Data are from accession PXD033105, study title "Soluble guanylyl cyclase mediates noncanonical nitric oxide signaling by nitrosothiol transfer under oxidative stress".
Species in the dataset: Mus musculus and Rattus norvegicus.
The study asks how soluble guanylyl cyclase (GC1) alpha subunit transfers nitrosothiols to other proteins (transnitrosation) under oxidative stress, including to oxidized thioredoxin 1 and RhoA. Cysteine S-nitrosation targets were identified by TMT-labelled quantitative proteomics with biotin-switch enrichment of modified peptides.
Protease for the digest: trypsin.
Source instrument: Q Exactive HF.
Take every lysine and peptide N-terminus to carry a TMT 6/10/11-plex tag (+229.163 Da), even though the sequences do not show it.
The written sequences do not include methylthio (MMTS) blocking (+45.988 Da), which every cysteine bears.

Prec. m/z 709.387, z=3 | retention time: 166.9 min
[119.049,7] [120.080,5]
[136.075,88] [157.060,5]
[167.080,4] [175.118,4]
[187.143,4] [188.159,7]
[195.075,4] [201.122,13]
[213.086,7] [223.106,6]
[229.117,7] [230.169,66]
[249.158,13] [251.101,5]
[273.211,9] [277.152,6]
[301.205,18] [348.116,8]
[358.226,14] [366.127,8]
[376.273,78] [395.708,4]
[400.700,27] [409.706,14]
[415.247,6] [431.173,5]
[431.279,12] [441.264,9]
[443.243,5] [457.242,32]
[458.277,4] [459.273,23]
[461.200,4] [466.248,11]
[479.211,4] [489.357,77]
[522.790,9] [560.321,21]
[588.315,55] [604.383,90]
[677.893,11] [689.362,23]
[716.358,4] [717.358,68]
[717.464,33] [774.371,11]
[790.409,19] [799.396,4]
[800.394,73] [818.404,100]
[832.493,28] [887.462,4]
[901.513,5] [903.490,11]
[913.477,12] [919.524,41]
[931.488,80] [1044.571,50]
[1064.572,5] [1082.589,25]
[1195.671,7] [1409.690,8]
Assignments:
* 818.40 = b6
* 604.38 = y3
* 136.08 = imm. Y
* 931.49 = b7
* 376.27 = y1
* 489.36 = y2
* 800.39 = b6-H2O
* 717.36 = b5
* 230.17 = cleaved tag
* 588.32 = b4
* 1044.57 = b8
* 919.52 = y6
* 717.46 = y4
* 832.49 = y5
* 1082.59 = y7
* 689.36 = a5
* 459.27 = b3
* 560.32 = a4
* 790.41 = a6
* 301.21 = b1
* 358.23 = b2
* 249.16 = int. LY-CO
* 201.12 = int. DI-CO
* 913.48 = y14^2+
* 431.28 = a3
* 903.49 = a7
* 273.21 = a1
* 441.26 = b3-H2O
* 366.13 = int. YSD
* 1409.69 = b11
* 348.12 = int. YSD-H2O
* 1195.67 = y8
* 229.12 = int. DI
* 277.15 = int. LY
* 223.11 = int. YS-CO
* 901.51 = y6-H2O
* 1064.57 = y7-H2O
* 431.17 = int. SDID
* 251.10 = int. YS
* 479.21 = int. LYSD
Putative peptide: AGTEETILYSDIDLK
Conf.: 0.99
Modified residues: only the fixed ones; Chemical formula: C89[13C]8H158N18[15N]2O32; Calculated mass: 2125.1560 Da; Share of listed intensity explained: 86%; Backbone bonds with an ion: 14 of 14; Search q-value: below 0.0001; Precursor neutral mass: 2125.139 Da; Residues the ladder does not order: none